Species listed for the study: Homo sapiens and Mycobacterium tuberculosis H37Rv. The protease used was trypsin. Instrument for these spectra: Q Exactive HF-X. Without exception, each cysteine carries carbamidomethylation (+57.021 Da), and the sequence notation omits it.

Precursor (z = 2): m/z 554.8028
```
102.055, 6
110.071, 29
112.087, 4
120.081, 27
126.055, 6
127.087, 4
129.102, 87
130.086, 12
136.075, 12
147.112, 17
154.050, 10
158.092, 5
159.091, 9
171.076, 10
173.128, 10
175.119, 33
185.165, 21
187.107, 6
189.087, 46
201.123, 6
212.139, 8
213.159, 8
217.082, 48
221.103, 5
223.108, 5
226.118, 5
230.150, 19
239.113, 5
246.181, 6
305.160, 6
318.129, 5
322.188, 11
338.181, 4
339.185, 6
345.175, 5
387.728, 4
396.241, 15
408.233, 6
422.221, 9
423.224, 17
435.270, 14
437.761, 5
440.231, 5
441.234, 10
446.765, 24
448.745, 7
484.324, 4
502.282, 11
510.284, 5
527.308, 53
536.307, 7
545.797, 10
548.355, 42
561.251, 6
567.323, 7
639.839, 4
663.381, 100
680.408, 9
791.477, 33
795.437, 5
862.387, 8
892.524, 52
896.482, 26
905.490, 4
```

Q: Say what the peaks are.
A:
- y(1), 175.119
- y(2), 322.188
- y(3), 435.270
- y(4), 548.355
- y(5), 663.381
- y(6), 791.477
- y(6)^2, 396.241
- y(7), 892.524
- y(7)^2, 446.765
- b(2), 217.082
- b(3), 318.129
- b(5), 561.251
- y(1)-NH3, 158.092
- y(2)-NH3, 305.160
- y(6)-NH3^2, 387.728
- y(7)-H2O^2, 437.761
- y(8)-H2O^2, 502.282
- a(2), 189.087
- p-H2O^2, 545.797
- TK-H2O internal, 212.139
- TK internal, 230.150
- TKD internal, 345.175
- immonium E, 102.055
- immonium R-NH3, 112.087
- immonium F, 120.081

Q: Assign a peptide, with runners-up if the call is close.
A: SETKDLLFR [0.99]

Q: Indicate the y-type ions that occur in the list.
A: y1, y2, y3, y4, y5, y6 and y7.

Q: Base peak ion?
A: m/z 663.381 is labelled y(5), which refers to the last 5 residues (DLLFR), charge 1+.